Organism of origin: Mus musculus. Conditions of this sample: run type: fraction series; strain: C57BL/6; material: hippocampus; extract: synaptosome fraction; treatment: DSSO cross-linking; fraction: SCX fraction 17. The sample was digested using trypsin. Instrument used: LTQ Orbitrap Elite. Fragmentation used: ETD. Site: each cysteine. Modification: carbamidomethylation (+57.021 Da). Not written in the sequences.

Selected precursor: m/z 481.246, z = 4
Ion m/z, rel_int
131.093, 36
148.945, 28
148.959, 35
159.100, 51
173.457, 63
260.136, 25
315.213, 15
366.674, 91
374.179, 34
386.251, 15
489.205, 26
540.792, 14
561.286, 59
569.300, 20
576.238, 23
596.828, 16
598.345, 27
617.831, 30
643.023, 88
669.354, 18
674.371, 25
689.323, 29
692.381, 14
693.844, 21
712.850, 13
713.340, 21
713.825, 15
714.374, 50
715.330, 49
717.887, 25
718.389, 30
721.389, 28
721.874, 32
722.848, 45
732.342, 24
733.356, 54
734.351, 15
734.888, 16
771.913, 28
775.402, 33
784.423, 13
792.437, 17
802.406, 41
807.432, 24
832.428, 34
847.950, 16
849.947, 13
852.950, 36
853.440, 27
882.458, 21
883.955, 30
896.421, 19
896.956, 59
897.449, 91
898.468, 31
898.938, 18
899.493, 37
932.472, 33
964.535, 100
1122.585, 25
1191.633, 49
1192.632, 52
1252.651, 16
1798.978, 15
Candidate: DSRPESIIIYRSDNEK (confidence 0.99)
Chemical formula: C81H132N24O30
Bonds covered: 8 of 15
Protein match: Transmembrane protein 169 (Tmem169, Q8BG50)
Neutral mass: 1920.955 Da
Order taken from the database: D1-S6, I8-Y10
Peak assignments:
131.093: z1
260.136: z2
374.179: z3
489.205: z4
576.238: z5
732.342: z6
366.674: z6²⁺
561.286: z9²⁺
617.831: z10²⁺
689.323: c6
802.406: c7
1191.633: c10
674.371: c11²⁺
717.887: c12²⁺
775.402: c13²⁺
832.428: c14²⁺
896.956: c15²⁺
1122.585: z9+H
718.389: c12²⁺ M+1
1192.632: c10 M+1